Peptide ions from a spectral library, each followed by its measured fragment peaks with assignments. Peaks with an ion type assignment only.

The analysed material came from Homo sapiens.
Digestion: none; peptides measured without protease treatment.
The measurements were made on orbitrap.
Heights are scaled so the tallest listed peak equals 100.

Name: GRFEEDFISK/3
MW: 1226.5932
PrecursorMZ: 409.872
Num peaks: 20
86.097 94 immonium L/I
88.040 6 immonium D
102.056 23 immonium E
120.081 100 immonium F
129.103 44 y1-H2O
130.087 13 y1-NH3
147.113 19 y1
197.104 11 b2-NH3
214.130 14 b2
234.145 60 y2
277.120 3 int. FE
333.204 3 a3
347.229 30 y3
361.198 3 b3
462.246 6 a4
490.241 35 b4
494.298 13 y4
609.324 6 y5
619.287 5 b5
734.311 55 b6
Reliability: confident, 99%

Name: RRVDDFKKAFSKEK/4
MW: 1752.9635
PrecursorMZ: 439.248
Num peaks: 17
129.103 100 y1-H2O
130.087 7 y1-NH3
147.113 13 y1
157.109 5 b2^2+
258.145 5 y2-H2O
372.880 7 b9^3+
459.252 20 b7^2+
491.282 9 y4
523.297 9 b8^2+
527.305 39 b4
625.304 5 b5-NH3
638.350 24 y5
642.333 54 b5
709.387 12 y6
1027.584 13 b8-H2O
1045.592 33 b8
1478.823 13 b12
Reliability: confident, 99%

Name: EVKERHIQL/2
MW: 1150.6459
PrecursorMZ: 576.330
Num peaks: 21
84.081 11 immonium K-NH3
86.097 34 immonium L/I
110.072 19 immonium H
201.124 87 a2
229.118 19 b2
242.150 39 y2-H2O
243.134 30 y2-NH3
260.161 22 y2
462.275 16 y7^2+
666.403 12 y5
761.405 15 b6-H2O
778.425 17 y6-NH3
779.418 17 b6
795.450 22 y6
864.501 33 a7
874.494 51 b7-H2O
892.500 34 b7
923.530 22 y7
1002.550 100 b8-H2O
1020.561 75 b8
1022.620 12 y8
Reliability: confident, 99%